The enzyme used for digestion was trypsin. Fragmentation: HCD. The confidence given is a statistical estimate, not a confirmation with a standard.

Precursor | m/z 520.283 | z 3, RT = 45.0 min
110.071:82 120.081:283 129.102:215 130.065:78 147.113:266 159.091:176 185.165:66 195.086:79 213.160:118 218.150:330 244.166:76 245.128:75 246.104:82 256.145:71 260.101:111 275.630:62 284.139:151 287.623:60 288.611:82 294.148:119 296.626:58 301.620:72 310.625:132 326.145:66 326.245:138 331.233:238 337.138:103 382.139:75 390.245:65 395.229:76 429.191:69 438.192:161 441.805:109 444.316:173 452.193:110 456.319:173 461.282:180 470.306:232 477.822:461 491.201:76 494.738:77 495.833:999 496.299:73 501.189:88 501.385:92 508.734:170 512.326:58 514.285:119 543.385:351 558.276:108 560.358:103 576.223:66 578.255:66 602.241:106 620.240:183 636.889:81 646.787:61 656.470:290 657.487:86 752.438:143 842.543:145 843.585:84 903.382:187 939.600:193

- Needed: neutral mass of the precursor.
  Applying (m/z − 1.00728) × 3 yields 1557.827 Da.

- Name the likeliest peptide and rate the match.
  [+42.0106]-DHSHTPWIVIIAK
ID confidence: 99%

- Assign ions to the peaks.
  110.071 (Imm-H) | 129.102 (y1-18) | 147.113 (y1) | 159.091 (Imm-W) | 185.165 (IV-28 internal) | 213.160 (IV internal) | 218.150 (y2) | 256.145 (PW-28 internal) | 260.101 (b4^2+) | 284.139 (PW internal) | 301.620 (b5-18^2+) | 310.625 (b5^2+) | 326.145 (SHT internal) | 326.245 (IVI internal) | 331.233 (y3) | 382.139 (b3) | 444.316 (y4) | 452.193 (b7^2+) | 470.306 (y8^2+) | 501.189 (b4-18) | 508.734 (b8^2+) | 512.326 (WIVI internal) | 514.285 (p-18^3+) | 543.385 (y5) | 558.276 (b9^2+) | 602.241 (b5-18) | 620.240 (b5) | 656.470 (y6) | 842.543 (y7) | 903.382 (b7) | 939.600 (y8)

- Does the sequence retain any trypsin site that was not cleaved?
  Count: 0.

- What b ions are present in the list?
  b3, b4, b5, b7, b8 and b9.

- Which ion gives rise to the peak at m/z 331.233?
  The annotation at m/z 331.233 is y3, which stands for the last 3 residues (IAK), charge 1+.

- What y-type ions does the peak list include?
  y1, y2, y3, y4, y5, y6, y7 and y8.